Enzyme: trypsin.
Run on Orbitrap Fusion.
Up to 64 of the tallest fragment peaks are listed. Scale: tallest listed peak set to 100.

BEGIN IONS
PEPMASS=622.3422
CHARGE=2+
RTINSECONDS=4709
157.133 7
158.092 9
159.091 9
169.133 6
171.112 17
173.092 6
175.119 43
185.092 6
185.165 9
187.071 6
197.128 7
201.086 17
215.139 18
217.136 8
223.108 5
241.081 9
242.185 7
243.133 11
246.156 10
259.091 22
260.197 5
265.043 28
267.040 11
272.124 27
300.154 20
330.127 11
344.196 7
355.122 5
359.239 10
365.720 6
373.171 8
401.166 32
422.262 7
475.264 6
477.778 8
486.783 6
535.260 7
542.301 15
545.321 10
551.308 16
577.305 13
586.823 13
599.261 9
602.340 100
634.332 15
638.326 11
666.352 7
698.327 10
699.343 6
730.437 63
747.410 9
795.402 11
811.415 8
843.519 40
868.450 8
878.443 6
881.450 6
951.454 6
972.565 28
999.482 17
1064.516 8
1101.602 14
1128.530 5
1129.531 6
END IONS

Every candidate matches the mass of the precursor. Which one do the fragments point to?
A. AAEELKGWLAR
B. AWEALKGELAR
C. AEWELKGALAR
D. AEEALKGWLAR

Choice A (AAEELKGWLAR). Compare the matched b and y ions: 16 for A, 4 for B, 5 for C and 13 for D.

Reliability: 0.99
Peak identities:
ion	m/z
y_1	175.119
y_2	246.156
y_3	359.239
y_4	545.321
y_5	602.340
y_6	730.437
y_6²⁺	365.720
y_7	843.519
y_7²⁺	422.262
y_8	972.565
y_8²⁺	486.783
y_9	1101.602
y_9²⁺	551.308
y_10²⁺	586.823
b_3	272.124
b_4	401.166
y_1-NH3	158.092
y_8-H2O²⁺	477.778
y_9-H2O²⁺	542.301
a_4	373.171
int(AE-CO)	173.092
int(AE)	201.086
int(EL-CO)	215.139
int(EE-H2O)	241.081
int(LK)	242.185
int(EL)	243.133
int(EE)	259.091
int(AEE)	330.127
imm(W)	159.091